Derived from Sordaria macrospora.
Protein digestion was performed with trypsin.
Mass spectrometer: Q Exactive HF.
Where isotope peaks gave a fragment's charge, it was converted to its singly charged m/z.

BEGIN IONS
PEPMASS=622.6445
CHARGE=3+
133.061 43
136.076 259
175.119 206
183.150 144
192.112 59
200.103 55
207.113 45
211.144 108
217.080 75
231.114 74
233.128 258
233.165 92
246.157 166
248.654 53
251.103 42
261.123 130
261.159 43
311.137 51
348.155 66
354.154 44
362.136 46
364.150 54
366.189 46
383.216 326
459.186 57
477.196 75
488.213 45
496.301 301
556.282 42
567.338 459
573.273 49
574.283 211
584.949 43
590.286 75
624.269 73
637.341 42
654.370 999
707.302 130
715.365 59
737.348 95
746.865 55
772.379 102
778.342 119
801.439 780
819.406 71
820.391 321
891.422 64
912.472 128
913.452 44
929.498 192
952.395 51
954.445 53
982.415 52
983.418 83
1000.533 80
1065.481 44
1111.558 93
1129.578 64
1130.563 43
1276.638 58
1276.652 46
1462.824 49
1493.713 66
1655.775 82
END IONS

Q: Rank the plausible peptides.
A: LPYSEFT[Formyl]AQFSALHAR (probable)

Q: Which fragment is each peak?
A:
136.076	immonium Y
175.119	y1
183.150	a2
192.112	y3(2+)
200.103	internal AQ
211.144	b2
233.128	internal PY-CO
246.157	y2
248.654	y4(2+)
251.103	internal YS
261.123	internal PY
348.155	internal PYS
364.150	internal SEF
366.189	y3-NH3
383.216	y3
477.196	internal PYSE
496.301	y4
556.282	y10-H2O(2+)
567.338	y5
584.949	y15(3+)
590.286	b5
624.269	internal PYSEF
637.341	y6-NH3
654.370	y6
737.348	b6
746.865	y13(2+)
801.439	y7
912.472	y8-NH3
929.498	y8
1000.533	y9
1111.558	y10-H2O
1129.578	y10
1276.638	y11
1655.775	y14